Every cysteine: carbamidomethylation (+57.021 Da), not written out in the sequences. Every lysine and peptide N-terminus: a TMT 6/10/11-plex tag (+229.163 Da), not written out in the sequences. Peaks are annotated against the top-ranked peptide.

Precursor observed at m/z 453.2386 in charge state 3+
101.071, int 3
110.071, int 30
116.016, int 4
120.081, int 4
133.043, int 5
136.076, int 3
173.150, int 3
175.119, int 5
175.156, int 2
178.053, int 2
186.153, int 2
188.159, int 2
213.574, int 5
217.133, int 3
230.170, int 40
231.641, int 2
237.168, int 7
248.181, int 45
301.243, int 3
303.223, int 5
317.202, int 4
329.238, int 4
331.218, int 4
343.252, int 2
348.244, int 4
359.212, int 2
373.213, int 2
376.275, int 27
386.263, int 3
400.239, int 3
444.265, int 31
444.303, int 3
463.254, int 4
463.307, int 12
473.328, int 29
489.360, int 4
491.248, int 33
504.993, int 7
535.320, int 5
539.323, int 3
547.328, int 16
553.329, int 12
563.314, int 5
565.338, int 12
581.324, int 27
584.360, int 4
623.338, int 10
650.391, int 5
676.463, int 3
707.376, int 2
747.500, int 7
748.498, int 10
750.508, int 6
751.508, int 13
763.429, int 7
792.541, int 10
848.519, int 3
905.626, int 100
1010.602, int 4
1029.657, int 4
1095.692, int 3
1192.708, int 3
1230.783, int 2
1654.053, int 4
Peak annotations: 120.08: imm F, 133.04: imm C(cam), 230.17: whole tag, 303.22: a1, 331.22: b1, 376.28: y1, 463.25: a2, 463.31: y2, 491.25: b2, 623.34: y3
Peptide call: TCPFCSK
Probability: 0.95
PTMs: only the fixed ones
Molecular formula: C53[13C]8H98N12[15N]2O16S2
Share of listed intensity explained: 23%
Cleavages seen: 5 of 6
Organism: Homo sapiens
Neutral mass: 1356.694 Da
Residues whose order the peaks leave open: P3-F4

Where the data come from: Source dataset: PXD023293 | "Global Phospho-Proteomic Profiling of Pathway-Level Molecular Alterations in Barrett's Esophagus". This sample is of Homo sapiens origin. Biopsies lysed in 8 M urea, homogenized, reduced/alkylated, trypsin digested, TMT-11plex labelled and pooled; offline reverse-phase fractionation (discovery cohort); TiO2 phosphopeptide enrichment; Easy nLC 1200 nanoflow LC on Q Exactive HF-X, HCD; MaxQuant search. Sample details: material: esophageal biopsy; multiplexed: Barrett's esophagus, paired adjacent normal and non-Barrett's control biopsies. Proteolysis: trypsin. Source instrument: Q Exactive HF-X. Multiply charged fragments may be listed at their singly charged m/z, since the data were charge-deconvoluted.